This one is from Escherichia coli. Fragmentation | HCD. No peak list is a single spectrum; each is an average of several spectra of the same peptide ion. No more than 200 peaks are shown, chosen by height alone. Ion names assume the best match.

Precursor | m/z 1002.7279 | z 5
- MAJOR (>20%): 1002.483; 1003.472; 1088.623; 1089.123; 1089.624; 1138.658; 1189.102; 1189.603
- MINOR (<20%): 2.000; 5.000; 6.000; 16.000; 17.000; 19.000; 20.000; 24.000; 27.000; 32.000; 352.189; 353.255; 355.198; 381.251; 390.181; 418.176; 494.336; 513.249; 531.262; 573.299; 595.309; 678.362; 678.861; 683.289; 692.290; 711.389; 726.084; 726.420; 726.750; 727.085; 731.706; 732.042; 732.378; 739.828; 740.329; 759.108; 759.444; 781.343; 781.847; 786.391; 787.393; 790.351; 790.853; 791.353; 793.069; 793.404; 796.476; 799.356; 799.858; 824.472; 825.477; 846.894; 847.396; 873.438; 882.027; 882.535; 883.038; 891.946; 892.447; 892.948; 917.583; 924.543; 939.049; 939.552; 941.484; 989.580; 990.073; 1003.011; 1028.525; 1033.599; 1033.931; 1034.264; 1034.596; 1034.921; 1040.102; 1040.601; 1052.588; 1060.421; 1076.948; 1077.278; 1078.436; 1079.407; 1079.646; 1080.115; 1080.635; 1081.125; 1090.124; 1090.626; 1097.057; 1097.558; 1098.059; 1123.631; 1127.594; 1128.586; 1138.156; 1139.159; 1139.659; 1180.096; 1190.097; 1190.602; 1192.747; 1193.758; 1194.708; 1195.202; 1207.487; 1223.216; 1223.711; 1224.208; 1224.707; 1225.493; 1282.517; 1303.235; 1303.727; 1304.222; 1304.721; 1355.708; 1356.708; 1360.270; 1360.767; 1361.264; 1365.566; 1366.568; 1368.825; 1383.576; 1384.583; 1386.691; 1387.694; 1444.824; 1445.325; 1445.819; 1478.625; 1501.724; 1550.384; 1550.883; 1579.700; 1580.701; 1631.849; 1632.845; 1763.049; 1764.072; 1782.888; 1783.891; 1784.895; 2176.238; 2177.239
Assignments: 917.583 y8, 1192.747 y10 +FK, 1763.049 y16, 882.027 y16++, 1360.270 y25++, 1550.384 y29++, 1076.948 y30+++ +E, 418.176 b4, 531.262 b5 +L, 1078.436 b10, 1225.493 b11 +F, 1282.517 b12 +G, 1383.576 b13 +T, 1080.115 y20-H2O++, 513.249 b5-H2O, 1060.421 b10-H2O, 1207.487 b11-H2O, 1365.566 b13-H2O, 1579.700 b15-H2O, 390.181 a4, 381.251 internal-PIGI, 494.336 internal-PIGII, 882.535 y16++ isotope, 883.038 y16++ 2nd isotope, 1077.278 y30+++ isotope, 1080.635 y20-H2O++ isotope, 1081.125 y20-H2O++ 2nd isotope, 1193.758 y10 isotope, 1360.767 y25++ isotope, 1361.264 y25++ 2nd isotope, 1366.568 b13-H2O isotope, 1384.583 b13 isotope, 1550.883 y29++ isotope, 1580.701 b15-H2O isotope, 1764.072 y16 isotope
Suggested sequence: TC[Carbamidomethyl]GVLSEDDTFGTITIAEPIGIIC[Carbamidomethyl]GIVPTTN[Deamidated]PTSTAIFKSLISLKTR
Confidence: 90%
Formula: C221H366N54O73S2
Bonds covered: 12 of 46
From protein: Bifunctional aldehyde-alcohol dehydrogenase AdhE (adhE, P0A9Q7)
Protein's organism: Escherichia coli